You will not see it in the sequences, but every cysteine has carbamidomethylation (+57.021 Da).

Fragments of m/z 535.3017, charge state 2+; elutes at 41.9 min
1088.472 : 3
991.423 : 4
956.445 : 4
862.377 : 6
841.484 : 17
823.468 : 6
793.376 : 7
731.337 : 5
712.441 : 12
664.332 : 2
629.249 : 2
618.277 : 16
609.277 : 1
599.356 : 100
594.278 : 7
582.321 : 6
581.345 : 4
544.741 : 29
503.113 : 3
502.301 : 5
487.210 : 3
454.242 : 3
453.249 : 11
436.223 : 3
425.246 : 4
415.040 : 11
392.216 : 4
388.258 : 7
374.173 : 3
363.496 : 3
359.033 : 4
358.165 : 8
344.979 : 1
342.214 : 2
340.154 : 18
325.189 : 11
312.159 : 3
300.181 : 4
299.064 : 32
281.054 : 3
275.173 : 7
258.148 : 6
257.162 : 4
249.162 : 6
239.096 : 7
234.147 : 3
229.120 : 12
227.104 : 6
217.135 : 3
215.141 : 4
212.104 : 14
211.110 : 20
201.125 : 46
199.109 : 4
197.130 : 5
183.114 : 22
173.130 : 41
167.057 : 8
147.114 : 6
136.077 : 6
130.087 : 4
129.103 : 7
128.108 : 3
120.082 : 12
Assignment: EVEIPNIQK
ID confidence: almost certain
Also possible: -
PTMs: none; Molecular formula: C47H80N12O16; Mass error: +6.8 ppm; Neutral mass: 1068.589 Da; Residues whose order the peaks leave open: E1-V2
Ions assigned:
- 129.103: y1-H2O
- 130.087: y1-NH3
- 147.114: y1
- 201.125: a2
- 211.110: b2-H2O
- 212.104: internal PN
- 229.120: b2
- 257.162: y2-H2O
- 258.148: y2-NH3
- 275.173: y2
- 300.181: y5 2+
- 325.189: internal IPN
- 340.154: b3-H2O
- 358.165: b3
- 388.258: y3
- 453.249: internal PNIQ
- 502.301: y4
- 599.356: y5
- 664.332: b6-H2O
- 712.441: y6
- 823.468: y7-H2O
- 841.484: y7

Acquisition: The sample under study is from Homo sapiens. MS2 fragmentation method: HCD.